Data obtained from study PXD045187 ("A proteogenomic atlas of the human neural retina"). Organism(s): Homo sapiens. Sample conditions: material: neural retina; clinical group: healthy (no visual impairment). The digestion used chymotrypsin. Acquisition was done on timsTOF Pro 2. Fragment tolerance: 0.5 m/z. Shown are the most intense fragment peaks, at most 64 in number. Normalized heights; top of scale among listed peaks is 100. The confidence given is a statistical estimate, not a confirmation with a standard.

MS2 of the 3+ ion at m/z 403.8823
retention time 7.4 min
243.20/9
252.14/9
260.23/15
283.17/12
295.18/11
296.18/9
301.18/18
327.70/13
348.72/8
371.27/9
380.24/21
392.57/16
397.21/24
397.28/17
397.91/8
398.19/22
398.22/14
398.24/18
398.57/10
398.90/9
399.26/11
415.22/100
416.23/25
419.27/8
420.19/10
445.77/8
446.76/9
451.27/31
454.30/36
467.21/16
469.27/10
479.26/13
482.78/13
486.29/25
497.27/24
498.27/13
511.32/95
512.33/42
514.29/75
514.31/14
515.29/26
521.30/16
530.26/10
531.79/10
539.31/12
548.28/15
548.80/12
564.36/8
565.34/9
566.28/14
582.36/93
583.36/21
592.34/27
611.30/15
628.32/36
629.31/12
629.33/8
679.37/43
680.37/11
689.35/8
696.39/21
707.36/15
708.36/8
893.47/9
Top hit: DGKNVNAGGHKL (high)
Mods: none | Chemical formula: C50H84N18O17 | Explained intensity: 54% | Precursor neutral mass: 1208.625 Da
Assignments:
243.20/9 [y2-NH3]
252.14/9 [n/a]
260.23/15 [y2]
283.17/12 [n/a]
295.18/11 [n/a]
296.18/9 [n/a]
301.18/18 [b3]
327.70/13 [n/a]
348.72/8 [y7++]
371.27/9 [n/a]
380.24/21 [y3-NH3]
392.57/16 [n/a]
397.21/24 [n/a]
397.28/17 [y3]
397.91/8 [n/a]
398.19/22 [n/a]
398.22/14 [n/a]
398.24/18 [n/a]
398.57/10 [n/a]
398.90/9 [n/a]
399.26/11 [n/a]
415.22/100 [b4]
416.23/25 [b4 isotope]
419.27/8 [n/a]
420.19/10 [n/a]
445.77/8 [n/a]
446.76/9 [n/a]
451.27/31 [n/a]
454.30/36 [y4]
467.21/16 [n/a]
469.27/10 [n/a]
479.26/13 [n/a]
482.78/13 [n/a]
486.29/25 [a5]
497.27/24 [b5-NH3]
498.27/13 [n/a]
511.32/95 [y5]
512.33/42 [y5 isotope]
514.29/75 [b5]
514.31/14 [n/a]
515.29/26 [n/a]
521.30/16 [n/a]
530.26/10 [n/a]
531.79/10 [n/a]
539.31/12 [n/a]
548.28/15 [y11++]
548.80/12 [n/a]
564.36/8 [n/a]
565.34/9 [n/a]
566.28/14 [n/a]
582.36/93 [y6]
583.36/21 [y6 isotope]
592.34/27 [n/a]
611.30/15 [n/a]
628.32/36 [b6]
629.31/12 [b6 isotope]
629.33/8 [n/a]
679.37/43 [n/a]
680.37/11 [n/a]
689.35/8 [n/a]
696.39/21 [y7]
707.36/15 [n/a]
708.36/8 [n/a]
893.47/9 [n/a]